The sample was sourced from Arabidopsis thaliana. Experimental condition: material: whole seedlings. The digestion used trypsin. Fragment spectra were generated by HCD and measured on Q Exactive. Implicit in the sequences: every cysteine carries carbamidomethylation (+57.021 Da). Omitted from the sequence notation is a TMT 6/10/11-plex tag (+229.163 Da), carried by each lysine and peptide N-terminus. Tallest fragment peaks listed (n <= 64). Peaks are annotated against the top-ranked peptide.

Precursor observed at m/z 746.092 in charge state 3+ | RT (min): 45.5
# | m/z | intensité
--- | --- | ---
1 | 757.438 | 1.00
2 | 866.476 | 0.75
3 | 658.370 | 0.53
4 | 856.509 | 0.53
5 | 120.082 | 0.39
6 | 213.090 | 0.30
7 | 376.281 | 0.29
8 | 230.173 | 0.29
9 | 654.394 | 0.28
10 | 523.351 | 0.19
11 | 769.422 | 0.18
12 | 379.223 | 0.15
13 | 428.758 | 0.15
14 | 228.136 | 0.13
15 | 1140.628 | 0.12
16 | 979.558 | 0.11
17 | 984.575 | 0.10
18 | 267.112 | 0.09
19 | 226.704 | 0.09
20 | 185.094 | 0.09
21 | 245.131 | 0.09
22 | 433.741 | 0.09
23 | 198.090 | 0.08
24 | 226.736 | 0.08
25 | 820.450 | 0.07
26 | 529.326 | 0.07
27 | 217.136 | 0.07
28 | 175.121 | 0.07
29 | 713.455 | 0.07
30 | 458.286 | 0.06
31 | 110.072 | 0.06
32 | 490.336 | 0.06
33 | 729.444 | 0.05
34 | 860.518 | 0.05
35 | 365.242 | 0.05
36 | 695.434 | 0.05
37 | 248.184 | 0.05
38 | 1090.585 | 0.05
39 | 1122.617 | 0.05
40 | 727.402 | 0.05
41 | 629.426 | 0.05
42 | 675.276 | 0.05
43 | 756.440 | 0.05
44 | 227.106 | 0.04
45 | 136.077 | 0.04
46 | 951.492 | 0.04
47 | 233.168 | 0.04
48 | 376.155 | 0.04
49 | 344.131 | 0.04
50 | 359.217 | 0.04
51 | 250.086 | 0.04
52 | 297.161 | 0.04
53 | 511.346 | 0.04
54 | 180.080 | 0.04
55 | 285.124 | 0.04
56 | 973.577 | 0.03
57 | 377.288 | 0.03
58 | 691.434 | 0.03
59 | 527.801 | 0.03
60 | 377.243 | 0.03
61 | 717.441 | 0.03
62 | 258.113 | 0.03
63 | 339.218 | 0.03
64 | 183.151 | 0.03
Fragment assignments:
ion	m/z
y1 +K	376.281
y2 +F	523.351
y3 +M	654.394
y4 +D	769.422
y5 +P	866.476
y5²⁺	433.741
y6 +L	979.558
b1 +E	359.217
b2 +V	458.286
b3 +A	529.326
b4 +E	658.370
b5 +V	757.438
b6 +V	856.509
b7 +Q	984.575
b9-H2O	1140.628
a5	729.444
int(PD-CO)	185.094
int(PD)	213.090
int(VQ)	228.136
int(PDM)	344.131
imm(F)	120.082
tag ion	230.173
y1 iso1	377.288
Putative IDs:
- EVAEVVQSSVLPDMFK [secure, 99%]
PTMs: only the fixed ones; Molecular formula: C95[13C]8H168N20[15N]2O30S; Calculated monoisotopic mass: 2235.2227 Da; Intensity explained: 71%; Backbone bonds with an ion: 13 of 15; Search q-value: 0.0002; Species: Arabidopsis thaliana